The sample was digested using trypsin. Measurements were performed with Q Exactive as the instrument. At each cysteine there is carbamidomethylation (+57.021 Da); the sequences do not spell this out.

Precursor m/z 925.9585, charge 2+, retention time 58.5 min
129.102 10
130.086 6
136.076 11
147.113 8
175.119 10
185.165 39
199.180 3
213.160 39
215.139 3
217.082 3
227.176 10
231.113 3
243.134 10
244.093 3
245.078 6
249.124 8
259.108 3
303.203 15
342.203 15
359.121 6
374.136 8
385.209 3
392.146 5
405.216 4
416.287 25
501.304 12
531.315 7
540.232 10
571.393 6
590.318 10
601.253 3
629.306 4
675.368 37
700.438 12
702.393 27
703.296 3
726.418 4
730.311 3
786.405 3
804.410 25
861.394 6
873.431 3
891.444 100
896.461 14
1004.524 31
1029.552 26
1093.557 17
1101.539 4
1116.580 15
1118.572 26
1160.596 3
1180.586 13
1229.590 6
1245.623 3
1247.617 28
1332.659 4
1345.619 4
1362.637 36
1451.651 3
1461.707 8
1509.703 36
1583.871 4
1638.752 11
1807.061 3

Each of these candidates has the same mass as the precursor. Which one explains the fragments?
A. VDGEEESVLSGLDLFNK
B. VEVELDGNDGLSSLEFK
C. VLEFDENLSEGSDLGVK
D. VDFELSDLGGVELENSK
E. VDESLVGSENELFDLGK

Pick C, VLEFDENLSEGSDLGVK. How many b and y ions does each candidate match? 1 for A, 1 for B, 15 for C, 4 for D and 1 for E.

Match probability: 0.99
Fragment ions: y(9) 891.444, b(2) 213.160, a(2) 185.165, y(7) 675.368, y(14) 1509.703, y(13) 1362.637, y(10) 1004.524, y(12) 1247.617, y(11) 1118.572, y(4) 416.287, y(8) 804.410, b(3) 342.203, y(3) 303.203, y(15) 1638.752, int. LE 243.134, y(1)-H2O 129.102, y(1) 147.113, int. EFD-H2O 374.136, y(5) 531.315, y(1)-NH3 130.086, int. DE 245.078, int. DEN 359.121, int. EFD 392.146, y(13)-NH3 1345.619, y(11)-NH3 1101.539, int. DLGV 385.209, int. EN 244.093, int. LE-CO 215.139, y(9)-H2O 873.431, int. SE 217.082, y(8)-H2O 786.405